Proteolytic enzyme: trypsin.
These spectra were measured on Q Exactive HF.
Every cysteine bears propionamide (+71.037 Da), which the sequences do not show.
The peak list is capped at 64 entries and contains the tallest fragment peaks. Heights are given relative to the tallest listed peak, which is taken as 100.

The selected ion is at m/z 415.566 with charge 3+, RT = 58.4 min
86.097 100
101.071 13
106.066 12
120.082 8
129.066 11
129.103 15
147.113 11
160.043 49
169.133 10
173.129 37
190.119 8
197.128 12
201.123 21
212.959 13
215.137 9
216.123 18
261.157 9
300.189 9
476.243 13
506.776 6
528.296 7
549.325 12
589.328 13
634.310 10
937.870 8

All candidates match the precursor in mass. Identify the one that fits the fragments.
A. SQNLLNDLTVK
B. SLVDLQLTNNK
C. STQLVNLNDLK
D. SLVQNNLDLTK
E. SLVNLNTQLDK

SLVDLQLTNNK (B). Tally of matched b and y ions: 1 for A, 7 for B, 1 for C, 3 for D and 3 for E.

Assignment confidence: 99%
Peak labels: 86.097 immonium L/I, 101.071 immonium Q, 129.103 y1-H2O, 147.113 y1, 173.129 a2, 197.128 int(LT-H2O), 201.123 b2, 215.137 int(LT), 261.157 y2, 300.189 b3, 476.243 y4, 528.296 b5, 589.328 y5